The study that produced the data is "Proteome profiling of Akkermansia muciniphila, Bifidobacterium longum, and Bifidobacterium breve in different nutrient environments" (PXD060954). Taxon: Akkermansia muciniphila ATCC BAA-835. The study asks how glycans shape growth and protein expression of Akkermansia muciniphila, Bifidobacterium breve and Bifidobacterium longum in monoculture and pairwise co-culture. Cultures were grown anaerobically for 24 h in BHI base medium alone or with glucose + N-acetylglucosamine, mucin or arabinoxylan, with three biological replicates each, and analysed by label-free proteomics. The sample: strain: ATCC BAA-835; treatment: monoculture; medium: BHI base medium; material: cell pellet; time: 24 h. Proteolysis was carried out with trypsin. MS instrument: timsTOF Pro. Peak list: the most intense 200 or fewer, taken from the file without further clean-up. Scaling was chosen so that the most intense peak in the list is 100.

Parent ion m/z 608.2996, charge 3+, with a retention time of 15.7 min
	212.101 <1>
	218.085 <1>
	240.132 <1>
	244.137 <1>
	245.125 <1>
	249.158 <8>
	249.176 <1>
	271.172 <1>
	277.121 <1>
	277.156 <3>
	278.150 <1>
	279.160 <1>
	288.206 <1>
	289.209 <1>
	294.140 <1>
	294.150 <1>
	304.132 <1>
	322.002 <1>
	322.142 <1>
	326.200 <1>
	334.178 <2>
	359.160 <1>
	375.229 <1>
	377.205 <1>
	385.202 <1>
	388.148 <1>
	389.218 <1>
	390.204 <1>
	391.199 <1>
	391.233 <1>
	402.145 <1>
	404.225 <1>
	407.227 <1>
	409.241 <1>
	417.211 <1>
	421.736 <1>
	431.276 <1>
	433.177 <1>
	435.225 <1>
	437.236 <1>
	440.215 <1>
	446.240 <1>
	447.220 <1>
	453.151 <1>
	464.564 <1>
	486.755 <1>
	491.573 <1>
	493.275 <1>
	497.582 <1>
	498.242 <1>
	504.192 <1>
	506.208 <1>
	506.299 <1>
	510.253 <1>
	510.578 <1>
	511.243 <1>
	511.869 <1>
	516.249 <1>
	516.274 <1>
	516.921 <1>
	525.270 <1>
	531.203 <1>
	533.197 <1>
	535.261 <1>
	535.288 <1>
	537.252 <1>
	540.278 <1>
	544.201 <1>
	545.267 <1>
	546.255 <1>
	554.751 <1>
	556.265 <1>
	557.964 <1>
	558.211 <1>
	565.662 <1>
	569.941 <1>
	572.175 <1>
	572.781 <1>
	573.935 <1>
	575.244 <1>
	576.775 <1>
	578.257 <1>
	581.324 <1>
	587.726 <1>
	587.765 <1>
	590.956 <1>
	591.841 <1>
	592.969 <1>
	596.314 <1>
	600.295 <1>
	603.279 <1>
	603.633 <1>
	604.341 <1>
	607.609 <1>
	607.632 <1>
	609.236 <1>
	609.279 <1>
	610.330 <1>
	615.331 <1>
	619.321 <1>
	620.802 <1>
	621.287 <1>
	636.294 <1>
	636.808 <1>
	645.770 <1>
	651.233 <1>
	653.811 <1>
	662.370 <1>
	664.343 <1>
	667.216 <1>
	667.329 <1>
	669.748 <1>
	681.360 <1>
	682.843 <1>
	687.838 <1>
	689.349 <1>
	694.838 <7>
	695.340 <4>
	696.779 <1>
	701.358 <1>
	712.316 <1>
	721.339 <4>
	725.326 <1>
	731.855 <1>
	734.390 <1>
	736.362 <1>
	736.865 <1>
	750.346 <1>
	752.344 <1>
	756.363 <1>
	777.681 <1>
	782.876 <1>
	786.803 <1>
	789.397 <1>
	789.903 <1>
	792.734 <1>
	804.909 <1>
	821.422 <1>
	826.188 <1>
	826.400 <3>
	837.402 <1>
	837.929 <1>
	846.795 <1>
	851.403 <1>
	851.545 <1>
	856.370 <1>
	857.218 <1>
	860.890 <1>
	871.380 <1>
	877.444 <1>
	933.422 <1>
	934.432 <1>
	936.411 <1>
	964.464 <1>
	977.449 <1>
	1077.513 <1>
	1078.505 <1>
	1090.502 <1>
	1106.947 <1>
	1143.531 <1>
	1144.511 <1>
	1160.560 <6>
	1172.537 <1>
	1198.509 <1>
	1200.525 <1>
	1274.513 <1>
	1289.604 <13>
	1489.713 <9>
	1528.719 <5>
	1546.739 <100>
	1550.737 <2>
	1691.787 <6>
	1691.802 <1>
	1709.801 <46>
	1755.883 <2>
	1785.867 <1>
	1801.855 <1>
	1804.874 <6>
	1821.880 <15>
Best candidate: IYGTVEARPDWC[+57.0215]ISR, probability 0.99
PTMs: carbamidomethylation on C12
Formula: C80H123N23O24S
Precursor mass error: -3.4 ppm
Bonds covered: 10 of 14
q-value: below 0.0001
Precursor neutral mass: 1821.877 Da
Order not fixed by the main ion series: P9-D10, C12-R15
Matched peaks: 535.261 y4, 721.339 y5 +W, 933.422 y7 +PD, 545.267 y8^2 +R, 1160.560 y9 +A, 1289.604 y10 +E, 694.838 y11^2 +V, 1489.713 y12 +T, 1546.739 y13 +G, 516.249 y13^3, 1709.801 y14 +Y, 277.156 b2 +IY, 334.178 b3 +G, 435.225 b4 +T, 244.137 y2-H2O, 245.125 y2-NH3, 1143.531 y9-NH3, 736.362 y12-H2O^2, 1528.719 y13-H2O, 1691.802 y14-H2O, 417.211 b4-H2O, 249.158 a2, 407.227 a4, 695.340 y11^2 iso1, 736.865 y12-H2O^2 iso1, 934.432 y7 iso1